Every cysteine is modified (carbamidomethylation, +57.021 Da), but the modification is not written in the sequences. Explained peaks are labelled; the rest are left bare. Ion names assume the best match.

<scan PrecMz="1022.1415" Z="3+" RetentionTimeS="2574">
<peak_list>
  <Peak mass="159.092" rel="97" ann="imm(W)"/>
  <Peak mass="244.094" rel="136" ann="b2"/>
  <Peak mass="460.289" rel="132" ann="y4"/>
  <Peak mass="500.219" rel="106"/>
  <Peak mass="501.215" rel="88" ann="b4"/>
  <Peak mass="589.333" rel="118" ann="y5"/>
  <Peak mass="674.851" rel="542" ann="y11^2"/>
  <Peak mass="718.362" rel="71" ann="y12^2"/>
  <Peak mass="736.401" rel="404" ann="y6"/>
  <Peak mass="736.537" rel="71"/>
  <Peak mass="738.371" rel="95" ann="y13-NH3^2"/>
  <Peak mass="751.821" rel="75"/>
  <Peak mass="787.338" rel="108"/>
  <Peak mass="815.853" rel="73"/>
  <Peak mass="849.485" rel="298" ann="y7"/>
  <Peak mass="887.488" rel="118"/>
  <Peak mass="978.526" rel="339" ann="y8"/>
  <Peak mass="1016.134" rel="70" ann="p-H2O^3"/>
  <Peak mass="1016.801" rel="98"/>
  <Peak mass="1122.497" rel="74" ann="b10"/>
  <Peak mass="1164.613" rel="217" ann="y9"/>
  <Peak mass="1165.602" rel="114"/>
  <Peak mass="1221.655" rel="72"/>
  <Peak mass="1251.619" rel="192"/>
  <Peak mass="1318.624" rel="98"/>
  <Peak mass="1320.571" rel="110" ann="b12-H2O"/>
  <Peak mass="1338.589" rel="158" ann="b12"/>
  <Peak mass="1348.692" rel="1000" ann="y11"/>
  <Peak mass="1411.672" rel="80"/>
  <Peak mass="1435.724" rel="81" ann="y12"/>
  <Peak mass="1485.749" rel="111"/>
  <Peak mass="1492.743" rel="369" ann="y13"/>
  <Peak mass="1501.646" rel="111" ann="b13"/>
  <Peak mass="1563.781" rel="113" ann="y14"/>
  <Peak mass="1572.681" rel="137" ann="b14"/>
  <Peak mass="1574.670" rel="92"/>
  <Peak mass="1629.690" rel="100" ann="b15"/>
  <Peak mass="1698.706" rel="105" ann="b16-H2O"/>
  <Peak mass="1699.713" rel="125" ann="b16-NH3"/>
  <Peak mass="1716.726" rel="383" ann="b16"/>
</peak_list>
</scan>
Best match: DQWAAIQHGDESYAGSPSWEIFETAIR, probability 99%
Modifications: none
Intensity explained: 80%
Cleavages seen: 14 of 26

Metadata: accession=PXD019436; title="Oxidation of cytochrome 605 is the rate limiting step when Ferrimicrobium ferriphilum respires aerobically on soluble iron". Source species: Ferrimicrobium acidiphilum DSM 19497. Digest: trypsin. Acquired on Orbitrap Fusion with HCD.